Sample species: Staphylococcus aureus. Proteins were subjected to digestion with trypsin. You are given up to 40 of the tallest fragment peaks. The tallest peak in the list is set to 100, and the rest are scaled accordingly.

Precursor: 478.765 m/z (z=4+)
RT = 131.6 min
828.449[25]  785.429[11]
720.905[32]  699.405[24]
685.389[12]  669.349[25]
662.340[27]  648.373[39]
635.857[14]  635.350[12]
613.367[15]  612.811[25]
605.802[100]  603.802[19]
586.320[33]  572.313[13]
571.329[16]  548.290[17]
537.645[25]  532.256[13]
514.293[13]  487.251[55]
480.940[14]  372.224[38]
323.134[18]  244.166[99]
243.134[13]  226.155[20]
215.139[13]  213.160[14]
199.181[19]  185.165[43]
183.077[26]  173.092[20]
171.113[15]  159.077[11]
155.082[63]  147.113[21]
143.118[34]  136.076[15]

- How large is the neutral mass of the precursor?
  The value is 1911.031 Da, the product of (m/z − 1.00728) and 4.

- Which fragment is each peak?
  147.113 [y1+] | 244.166 [y2+] | 372.224 [y4+] | 487.251 [y5+] | 586.320 [y6+] | 699.405 [y7+] | 828.449 [y8+] | 514.293 [y10++] | 635.857 [y12++] | 720.905 [y14++] | 480.940 [y14+++] | 537.645 [y16+++] | 571.329 [y17+++] | 226.155 [y2-H2O+] | 183.077 [b2-H2O+] | 173.092 [a2+] | 143.118 [GL-CO internal] | 159.077 [TG internal] | 171.113 [GL internal] | 185.165 [LV-CO internal] | 213.160 [LV internal] | 215.139 [EL-CO internal] | 243.134 [EL internal]

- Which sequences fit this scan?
  EATGLGLKDAKELVDGAPK
Match confidence: high

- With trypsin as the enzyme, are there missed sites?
  2 missed, following K8 and K11.